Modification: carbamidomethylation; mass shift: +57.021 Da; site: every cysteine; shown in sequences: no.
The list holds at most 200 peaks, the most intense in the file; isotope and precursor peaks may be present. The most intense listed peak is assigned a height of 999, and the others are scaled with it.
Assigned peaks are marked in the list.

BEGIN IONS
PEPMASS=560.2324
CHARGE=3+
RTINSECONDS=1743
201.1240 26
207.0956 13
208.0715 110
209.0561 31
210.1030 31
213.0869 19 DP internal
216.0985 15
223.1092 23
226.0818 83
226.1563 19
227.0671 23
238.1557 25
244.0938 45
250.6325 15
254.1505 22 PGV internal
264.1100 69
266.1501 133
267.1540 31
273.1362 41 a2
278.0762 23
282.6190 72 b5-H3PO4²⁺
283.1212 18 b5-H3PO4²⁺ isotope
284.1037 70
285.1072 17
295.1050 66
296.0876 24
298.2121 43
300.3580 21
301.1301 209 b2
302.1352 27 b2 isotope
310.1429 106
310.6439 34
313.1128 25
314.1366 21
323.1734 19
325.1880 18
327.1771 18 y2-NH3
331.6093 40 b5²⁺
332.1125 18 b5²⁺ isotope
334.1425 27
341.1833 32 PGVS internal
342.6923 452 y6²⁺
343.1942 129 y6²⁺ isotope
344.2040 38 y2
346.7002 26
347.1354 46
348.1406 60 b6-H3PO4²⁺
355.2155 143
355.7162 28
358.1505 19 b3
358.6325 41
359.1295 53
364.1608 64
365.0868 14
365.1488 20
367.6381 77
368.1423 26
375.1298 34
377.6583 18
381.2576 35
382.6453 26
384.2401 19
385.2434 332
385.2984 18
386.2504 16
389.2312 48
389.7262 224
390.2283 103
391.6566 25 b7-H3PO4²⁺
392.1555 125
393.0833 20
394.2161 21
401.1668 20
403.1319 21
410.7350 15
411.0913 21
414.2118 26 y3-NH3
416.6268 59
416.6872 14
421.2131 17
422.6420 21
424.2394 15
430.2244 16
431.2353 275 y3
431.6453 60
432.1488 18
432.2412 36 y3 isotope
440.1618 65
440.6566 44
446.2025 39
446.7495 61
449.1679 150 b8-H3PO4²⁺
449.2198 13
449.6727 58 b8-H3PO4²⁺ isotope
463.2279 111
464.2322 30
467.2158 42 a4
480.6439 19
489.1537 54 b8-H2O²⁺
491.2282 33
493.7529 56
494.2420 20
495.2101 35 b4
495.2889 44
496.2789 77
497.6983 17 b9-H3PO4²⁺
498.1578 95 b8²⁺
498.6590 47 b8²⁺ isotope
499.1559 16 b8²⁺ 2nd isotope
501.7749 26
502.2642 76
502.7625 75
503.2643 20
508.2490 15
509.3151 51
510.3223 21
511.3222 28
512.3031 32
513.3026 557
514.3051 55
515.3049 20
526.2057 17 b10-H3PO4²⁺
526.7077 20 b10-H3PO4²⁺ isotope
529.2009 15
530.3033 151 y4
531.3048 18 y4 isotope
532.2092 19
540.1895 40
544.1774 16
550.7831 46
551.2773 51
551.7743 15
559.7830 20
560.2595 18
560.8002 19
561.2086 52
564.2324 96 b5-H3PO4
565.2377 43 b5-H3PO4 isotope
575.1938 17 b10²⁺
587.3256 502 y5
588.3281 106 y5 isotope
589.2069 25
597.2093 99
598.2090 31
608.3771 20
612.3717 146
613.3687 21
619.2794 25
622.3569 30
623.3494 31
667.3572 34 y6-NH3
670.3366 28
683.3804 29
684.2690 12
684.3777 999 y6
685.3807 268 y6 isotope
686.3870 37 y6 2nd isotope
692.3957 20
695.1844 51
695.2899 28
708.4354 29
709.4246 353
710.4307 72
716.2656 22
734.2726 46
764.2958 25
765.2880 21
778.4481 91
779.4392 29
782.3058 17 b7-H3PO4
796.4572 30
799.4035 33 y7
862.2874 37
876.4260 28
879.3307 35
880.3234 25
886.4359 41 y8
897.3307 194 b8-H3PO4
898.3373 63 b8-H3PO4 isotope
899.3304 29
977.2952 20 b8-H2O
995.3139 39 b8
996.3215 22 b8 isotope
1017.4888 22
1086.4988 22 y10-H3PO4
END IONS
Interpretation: YHGHS[+79.9663]MSDPGVSYR[+6.0201]
Certainty: 99%
Mods: phosphorylation on S5 and a heavy SILAC label on R14; Elemental formula: C62[13C]6H98N21O25PS; Intensity explained: 43%; Bonds covered: 11 of 13; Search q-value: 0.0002

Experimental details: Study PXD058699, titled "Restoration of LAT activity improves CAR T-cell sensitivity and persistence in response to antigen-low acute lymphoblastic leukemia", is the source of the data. The biological source of the sample is Homo sapiens. Conditions of this sample: strain: Jurkat (CD22BBz CAR clone) co-incubated with NALM6; material: cells; time: 15 min co-incubation; extract: phosphopeptides (TiO2 and Fe-NTA enrichment); fraction: high pH fraction 6. Enzymatic digestion was performed using trypsin. These are HCD spectra acquired on Q Exactive HF-X.